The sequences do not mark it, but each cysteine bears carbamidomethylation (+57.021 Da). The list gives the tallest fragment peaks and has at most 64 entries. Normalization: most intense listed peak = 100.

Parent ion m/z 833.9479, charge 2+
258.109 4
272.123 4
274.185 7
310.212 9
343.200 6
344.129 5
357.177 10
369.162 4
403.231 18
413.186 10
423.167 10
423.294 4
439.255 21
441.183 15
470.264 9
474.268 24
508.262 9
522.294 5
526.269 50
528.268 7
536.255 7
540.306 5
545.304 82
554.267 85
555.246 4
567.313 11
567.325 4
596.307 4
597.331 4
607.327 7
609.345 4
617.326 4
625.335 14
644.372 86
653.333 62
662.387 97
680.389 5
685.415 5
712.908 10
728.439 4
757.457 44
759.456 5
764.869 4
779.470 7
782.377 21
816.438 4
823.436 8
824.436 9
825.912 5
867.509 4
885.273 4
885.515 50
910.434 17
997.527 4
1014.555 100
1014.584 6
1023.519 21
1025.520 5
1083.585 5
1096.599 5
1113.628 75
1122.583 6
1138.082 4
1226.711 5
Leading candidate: (pyro)-QMTPIVEQLVAAEVR 99%
Modifications: cyclisation to pyroglutamate on the N-terminus | Formula: C73H123N19O23S | Precursor mass error: +3.2 ppm | Bonds covered: 12 of 14 | Residues whose order the peaks leave open: Q1-M2, V14-R15
Peak labels: 274.185 = y2 +VR | 403.231 = y3 +E | 474.268 = y4 +A | 545.304 = y5 +A | 644.372 = y6 +V | 757.457 = y7 +L | 885.515 = y8 +Q | 1014.555 = y9 +E | 1113.628 = y10 +V | 1226.711 = y11 +I | 662.387 = y12++ +P | 712.908 = y13++ +T | 344.129 = b3 +(pyro)-QMT | 441.183 = b4 +P | 554.267 = b5 +I | 653.333 = b6 +V | 782.377 = b7 +E | 910.434 = b8 +Q | 1023.519 = b9 +L | 1122.583 = b10 +V | 867.509 = y8-H2O | 997.527 = y9-NH3 | 1096.599 = y10-NH3 | 423.167 = b4-H2O | 536.255 = b5-H2O | 413.186 = a4 | 526.269 = a5 | 625.335 = a6 | 258.109 = int. EQ | 272.123 = int. AAE | 310.212 = int. PIV | 357.177 = int. VEQ | 439.255 = int. PIVE | 470.264 = int. IVEQ | 567.313 = int. PIVEQ

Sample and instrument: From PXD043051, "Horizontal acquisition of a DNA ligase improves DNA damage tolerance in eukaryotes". Species sampled: Adineta vaga. Recorded for this sample: material: whole animal soluble protein extract. Proteins were proteolysed with trypsin. The instrument used was timsTOF Pro.